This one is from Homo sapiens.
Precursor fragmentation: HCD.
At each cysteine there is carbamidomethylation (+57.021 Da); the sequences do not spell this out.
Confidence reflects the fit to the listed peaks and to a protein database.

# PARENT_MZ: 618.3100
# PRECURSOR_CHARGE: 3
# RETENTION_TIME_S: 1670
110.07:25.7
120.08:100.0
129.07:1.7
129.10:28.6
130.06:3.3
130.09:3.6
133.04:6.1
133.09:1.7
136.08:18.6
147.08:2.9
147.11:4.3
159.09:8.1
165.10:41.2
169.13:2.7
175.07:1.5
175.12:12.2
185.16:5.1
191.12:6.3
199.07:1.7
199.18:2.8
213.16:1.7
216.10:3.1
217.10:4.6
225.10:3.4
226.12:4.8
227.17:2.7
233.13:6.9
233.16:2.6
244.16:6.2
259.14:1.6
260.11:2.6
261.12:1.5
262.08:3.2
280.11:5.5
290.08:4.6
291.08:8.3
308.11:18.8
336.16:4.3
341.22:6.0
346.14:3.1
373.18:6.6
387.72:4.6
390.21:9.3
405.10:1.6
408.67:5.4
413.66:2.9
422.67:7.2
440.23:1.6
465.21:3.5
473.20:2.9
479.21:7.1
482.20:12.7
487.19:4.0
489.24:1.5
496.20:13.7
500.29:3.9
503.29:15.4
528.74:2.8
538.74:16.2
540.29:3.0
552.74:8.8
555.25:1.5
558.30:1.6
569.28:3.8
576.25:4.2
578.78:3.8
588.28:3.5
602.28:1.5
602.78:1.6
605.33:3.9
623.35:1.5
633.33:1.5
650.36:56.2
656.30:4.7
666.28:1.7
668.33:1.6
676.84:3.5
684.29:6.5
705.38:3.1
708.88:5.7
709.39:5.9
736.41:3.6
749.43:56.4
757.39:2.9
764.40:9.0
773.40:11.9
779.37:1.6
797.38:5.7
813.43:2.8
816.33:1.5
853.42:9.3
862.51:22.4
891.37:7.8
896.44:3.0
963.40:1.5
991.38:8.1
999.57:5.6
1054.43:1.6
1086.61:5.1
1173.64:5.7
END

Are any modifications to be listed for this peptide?
No, there is none to report.

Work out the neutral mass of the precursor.
1851.908 Da; that is (m/z − 1.00728) times 3.

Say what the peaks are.
120.08: imm. F
749.43: y(6)
650.36: y(5)
110.07: imm. H
862.51: y(7)
308.11: b(2)
503.29: y(4)
496.20: b(8)(2+)
175.12: y(1)
773.40: y(13)(2+)
853.42: y(14)(2+)
390.21: y(3)
764.40: y(13)-H2O(2+)
552.74: b(9)(2+)
991.38: b(8)
373.18: y(3)-NH3
133.04: imm. C(cam)
708.88: y(12)(2+)
1173.64: y(10)
999.57: y(8)
280.11: a(2)
185.16: int. LV-CO
1086.61: y(9)
290.08: int. CE
487.19: b(8)-H2O(2+)
500.29: y(8)(2+)
569.28: y(14)(3+)
225.10: int. SH
262.08: int. CE-CO
216.10: int. NT
147.08: int. SS-CO
213.16: int. LV
405.10: int. CED
602.78: b(10)(2+)+i
440.23: int. KSSH
259.14: y(2)-NH3
963.40: a(8)
602.28: b(10)(2+)
633.33: y(5)-NH3
175.07: int. SS

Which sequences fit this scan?
- FCEDKSSHLVFINTR, very likely, 90%